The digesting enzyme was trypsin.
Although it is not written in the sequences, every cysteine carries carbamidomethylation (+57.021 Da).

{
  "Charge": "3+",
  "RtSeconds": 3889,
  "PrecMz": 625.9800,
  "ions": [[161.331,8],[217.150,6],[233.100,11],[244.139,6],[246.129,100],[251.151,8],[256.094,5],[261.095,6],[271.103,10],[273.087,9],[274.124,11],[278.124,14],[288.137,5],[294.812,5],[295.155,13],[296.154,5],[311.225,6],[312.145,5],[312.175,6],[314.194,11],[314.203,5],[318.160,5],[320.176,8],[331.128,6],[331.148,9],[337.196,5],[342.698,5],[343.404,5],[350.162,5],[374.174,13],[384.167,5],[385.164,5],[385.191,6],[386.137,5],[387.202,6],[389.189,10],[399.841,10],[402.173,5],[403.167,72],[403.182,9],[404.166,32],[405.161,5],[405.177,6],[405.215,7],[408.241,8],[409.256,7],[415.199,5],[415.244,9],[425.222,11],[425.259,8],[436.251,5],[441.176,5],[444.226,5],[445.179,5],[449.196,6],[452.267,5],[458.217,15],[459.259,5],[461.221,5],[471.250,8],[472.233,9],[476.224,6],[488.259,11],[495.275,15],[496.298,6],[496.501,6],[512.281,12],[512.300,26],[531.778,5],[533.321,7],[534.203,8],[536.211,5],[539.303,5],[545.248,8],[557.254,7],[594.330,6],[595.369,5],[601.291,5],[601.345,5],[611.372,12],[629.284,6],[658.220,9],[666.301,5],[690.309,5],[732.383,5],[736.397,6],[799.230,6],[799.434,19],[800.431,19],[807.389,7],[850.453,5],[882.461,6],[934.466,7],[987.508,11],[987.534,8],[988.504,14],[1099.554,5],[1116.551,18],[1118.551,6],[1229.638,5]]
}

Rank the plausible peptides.
1. CIEMLIESTGMVSLHR, 99%

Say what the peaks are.
246.129 → a2
274.124 → b2
288.137 → int(GMV)
295.155 → y2-NH3
312.175 → y2
374.174 → int(IEM)
385.164 → b3-H2O
389.189 → int(TGMV)
403.167 → b3
408.241 → y3-NH3
425.259 → y3
495.275 → y4-NH3
512.300 → y4
534.203 → b4
594.330 → y5-NH3
611.372 → y5
629.284 → b5-H2O
799.434 → y7
800.431 → y7 M+1
882.461 → y8-H2O
987.508 → y9
1116.551 → y10
1229.638 → y11